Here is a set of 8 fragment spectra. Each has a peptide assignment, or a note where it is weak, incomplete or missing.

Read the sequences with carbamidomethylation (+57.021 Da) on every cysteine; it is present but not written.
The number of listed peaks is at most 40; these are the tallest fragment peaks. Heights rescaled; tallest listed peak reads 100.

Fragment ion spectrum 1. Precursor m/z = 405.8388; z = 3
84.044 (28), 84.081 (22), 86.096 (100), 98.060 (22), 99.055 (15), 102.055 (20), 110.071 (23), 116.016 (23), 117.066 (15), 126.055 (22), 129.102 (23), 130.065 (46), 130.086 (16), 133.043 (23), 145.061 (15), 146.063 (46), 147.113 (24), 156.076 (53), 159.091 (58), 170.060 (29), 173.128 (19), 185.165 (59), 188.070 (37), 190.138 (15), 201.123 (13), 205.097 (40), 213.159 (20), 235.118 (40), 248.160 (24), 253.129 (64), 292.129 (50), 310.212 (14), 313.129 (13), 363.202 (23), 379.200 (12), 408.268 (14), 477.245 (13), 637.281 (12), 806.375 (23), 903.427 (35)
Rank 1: GSWACCQLPH (confidence 70%)
Peak assignments: 84.044 = imm Q-NH3, 86.096 = imm L/I, 110.071 = imm H, 117.066 = a2, 133.043 = imm C(cam), 145.061 = b2, 156.076 = y1, 159.091 = imm W, 235.118 = y2-H2O, 253.129 = y2, 313.129 = b3-H2O, 477.245 = y4-NH3, 637.281 = y5-NH3

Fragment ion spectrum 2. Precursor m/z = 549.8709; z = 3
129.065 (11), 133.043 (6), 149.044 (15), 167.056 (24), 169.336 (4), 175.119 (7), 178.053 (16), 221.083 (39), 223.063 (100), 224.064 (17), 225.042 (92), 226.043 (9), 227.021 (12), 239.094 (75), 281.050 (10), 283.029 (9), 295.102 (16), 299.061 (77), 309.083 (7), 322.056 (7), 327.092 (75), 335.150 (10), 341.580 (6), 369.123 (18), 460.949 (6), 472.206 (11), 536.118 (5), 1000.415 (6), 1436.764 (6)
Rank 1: QCNQCTCSHHCR (confidence 70%)
Peak assignments: 133.043 = imm C(cam), 175.119 = y1, 335.150 = y2, 472.206 = y3

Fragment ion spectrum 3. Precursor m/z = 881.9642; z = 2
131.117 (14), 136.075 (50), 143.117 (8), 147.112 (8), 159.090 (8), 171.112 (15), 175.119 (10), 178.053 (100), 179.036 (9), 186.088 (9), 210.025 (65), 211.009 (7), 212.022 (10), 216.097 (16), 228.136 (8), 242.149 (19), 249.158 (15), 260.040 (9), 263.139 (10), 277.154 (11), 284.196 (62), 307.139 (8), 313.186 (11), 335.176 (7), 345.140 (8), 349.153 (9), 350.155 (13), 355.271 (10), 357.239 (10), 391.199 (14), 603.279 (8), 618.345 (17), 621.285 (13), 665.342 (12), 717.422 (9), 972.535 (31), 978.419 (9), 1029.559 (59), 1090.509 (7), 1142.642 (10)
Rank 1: YLNTEIGPGTVGETAIK (confidence 99%)
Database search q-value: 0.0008
Peak assignments: 136.075 = imm Y, 147.112 = y1, 249.158 = a2, 277.154 = b2, 345.140 = int(NTE), 391.199 = b3, 603.279 = b5-H2O, 618.345 = y6, 621.285 = b5, 717.422 = y7, 972.535 = y10, 1029.559 = y11, 1142.642 = y12

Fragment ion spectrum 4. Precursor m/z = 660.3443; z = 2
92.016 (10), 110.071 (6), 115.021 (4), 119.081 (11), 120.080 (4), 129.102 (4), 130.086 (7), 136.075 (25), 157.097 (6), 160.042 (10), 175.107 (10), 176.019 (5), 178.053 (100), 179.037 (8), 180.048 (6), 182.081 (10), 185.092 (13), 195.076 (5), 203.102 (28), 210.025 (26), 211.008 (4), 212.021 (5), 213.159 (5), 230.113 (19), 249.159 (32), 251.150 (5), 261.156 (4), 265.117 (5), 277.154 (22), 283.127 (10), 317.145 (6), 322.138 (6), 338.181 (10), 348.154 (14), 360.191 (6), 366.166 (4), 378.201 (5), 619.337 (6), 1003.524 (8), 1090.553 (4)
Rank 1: TQSPSSLSASLGGK (confidence 75%)
Peak assignments: 129.102 = y1-H2O, 130.086 = y1-NH3, 230.113 = b2, 261.156 = y3, 317.145 = b3, 619.337 = y7, 1003.524 = y11, 1090.553 = y12

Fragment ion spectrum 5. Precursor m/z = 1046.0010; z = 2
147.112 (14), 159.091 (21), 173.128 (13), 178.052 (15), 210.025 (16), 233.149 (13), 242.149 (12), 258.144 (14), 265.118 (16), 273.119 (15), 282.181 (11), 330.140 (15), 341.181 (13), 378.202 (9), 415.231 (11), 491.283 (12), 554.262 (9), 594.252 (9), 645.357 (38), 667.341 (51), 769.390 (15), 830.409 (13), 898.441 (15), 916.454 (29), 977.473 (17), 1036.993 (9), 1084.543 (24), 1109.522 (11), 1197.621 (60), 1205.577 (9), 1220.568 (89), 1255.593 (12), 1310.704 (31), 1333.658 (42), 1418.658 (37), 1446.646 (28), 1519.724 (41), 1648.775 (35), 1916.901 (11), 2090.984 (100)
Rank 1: none found

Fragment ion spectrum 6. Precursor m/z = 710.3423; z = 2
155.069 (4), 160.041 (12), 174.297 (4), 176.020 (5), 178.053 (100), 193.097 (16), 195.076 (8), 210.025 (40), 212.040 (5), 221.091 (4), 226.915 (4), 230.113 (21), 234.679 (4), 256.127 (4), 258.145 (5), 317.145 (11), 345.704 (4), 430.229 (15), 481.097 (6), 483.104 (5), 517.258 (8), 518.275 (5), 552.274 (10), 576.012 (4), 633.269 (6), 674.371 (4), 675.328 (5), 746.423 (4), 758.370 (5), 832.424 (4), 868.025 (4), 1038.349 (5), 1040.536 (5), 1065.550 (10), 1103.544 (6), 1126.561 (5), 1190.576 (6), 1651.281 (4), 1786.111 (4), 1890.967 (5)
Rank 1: TQSPAIM[Oxidation]SASPGEK (confidence 55%); or TQSPALM[Oxidation]SASPGEK (confidence 20%); or TQSP[Oxidation]AIMSASPGEK (confidence 5%)
Peak assignments for the first candidate: 230.113 = b2, 256.127 = int(SPA), 258.145 = y2-H2O, 317.145 = b3, 430.229 = y4, 517.258 = y5, 552.274 = y11++, 675.328 = y7, 758.370 = y8-CH4SO, 1103.544 = y11, 1190.576 = y12

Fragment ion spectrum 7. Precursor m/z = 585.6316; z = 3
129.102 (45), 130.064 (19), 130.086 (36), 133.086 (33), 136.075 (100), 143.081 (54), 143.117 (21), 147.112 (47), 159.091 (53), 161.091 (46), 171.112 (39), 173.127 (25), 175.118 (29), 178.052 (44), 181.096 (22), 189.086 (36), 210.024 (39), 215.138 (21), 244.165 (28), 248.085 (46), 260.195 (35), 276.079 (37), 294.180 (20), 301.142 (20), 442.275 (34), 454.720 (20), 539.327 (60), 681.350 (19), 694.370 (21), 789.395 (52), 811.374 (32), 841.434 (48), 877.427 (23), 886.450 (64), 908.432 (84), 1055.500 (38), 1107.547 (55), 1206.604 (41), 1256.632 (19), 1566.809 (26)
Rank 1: STPTLTVFPPSSEELK + a sodium ion in place of a proton (+21.982 Da) (site open) (confidence 40%)
Peak assignments: 129.102 = y1-H2O, 130.086 = y1-NH3, 147.112 = y1, 161.091 = a2, 189.086 = b2, 260.195 = y2, 454.720 = y8++, 811.374 = y7, 908.432 = y8, 1055.500 = y9, 1566.809 = y14

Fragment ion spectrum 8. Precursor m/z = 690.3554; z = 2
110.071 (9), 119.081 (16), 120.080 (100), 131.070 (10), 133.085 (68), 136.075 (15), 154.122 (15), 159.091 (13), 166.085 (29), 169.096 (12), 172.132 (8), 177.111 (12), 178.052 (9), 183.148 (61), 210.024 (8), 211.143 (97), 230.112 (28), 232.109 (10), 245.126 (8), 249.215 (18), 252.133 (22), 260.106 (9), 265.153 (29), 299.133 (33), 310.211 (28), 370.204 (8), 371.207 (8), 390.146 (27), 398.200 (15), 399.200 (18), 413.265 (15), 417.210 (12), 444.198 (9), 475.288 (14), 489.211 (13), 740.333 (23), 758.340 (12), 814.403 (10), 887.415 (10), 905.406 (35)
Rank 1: TQCVPATFPLVF (confidence 99%)
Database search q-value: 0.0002
Peak assignments: 120.080 = imm F, 166.085 = y1, 230.112 = b2, 265.153 = y2, 310.211 = int(PLV), 390.146 = b3, 417.210 = int(PATF), 475.288 = y4, 489.211 = b4, 740.333 = b7-H2O, 758.340 = b7, 887.415 = b8-H2O, 905.406 = b8

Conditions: The sample analysed here came from Mus musculus. The study examines how loss of the IQ-motif protein IQCN causes sperm head defects and fertilization failure. Calmodulin was immunoprecipitated from testes of wild-type and Iqcn knockout mice (two per group) and co-precipitated proteins were quantified label-free by LC-MS to find calmodulin-binding proteins altered by IQCN loss. The proteins were cleaved with trypsin. Which instrument? Q Exactive HF. The peak lists were processed by MaxQuant, which moves fragments of known charge to their 1+ m/z.